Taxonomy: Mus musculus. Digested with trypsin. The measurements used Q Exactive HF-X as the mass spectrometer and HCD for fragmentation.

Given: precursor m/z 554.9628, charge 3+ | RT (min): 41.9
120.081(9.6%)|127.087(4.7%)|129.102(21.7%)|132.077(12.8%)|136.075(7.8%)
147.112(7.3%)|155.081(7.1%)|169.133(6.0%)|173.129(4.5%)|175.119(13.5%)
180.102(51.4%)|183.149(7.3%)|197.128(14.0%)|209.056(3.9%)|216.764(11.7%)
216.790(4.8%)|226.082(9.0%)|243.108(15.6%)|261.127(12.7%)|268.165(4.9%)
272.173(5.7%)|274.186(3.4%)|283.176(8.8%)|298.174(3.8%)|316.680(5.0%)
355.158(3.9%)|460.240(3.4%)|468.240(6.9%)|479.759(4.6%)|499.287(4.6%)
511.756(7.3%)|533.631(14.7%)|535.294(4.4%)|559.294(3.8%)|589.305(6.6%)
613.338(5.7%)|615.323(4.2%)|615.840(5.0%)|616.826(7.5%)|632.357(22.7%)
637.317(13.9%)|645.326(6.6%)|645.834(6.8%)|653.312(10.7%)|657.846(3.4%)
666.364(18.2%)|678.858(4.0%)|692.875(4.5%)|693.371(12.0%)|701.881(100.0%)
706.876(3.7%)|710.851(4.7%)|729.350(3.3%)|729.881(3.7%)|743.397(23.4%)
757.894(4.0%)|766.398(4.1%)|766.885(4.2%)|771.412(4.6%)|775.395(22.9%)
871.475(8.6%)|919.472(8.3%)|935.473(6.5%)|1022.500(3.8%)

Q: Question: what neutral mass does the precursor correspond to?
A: Taking the proton mass 1.00728 off the m/z and then multiplying by 3 gives 1661.867 Da.

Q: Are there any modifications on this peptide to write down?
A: Yes, report oxidation on M2.

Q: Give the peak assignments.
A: 175.119 (y1 +R), 274.186 (y2 +V), 535.294 (y4 +NF), 632.357 (y5 +P), 316.680 (y5++), 559.294 (y9++), 615.840 (y10++ +L), 666.364 (y11++ +T), 701.881 (y12++ +A), 775.395 (y13++ +M(ox)), 261.127 (b2 +LM(ox)), 615.323 (y5-NH3), 657.846 (y11-NH3++), 692.875 (y12-H2O++), 693.371 (y12-NH3++), 743.397 (y13-CH4SO++), 766.398 (y13-H2O++), 766.885 (y13-NH3++), 197.128 (b2-CH4SO), 268.165 (b3-CH4SO), 533.631 (precursor-CH4SO+++), 120.081 (F immonium)

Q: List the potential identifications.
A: LM(ox)ATLRNTNPNFVR [99%]

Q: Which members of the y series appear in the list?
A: y1, y2, y4, y5, y9, y10, y11, y12 and y13.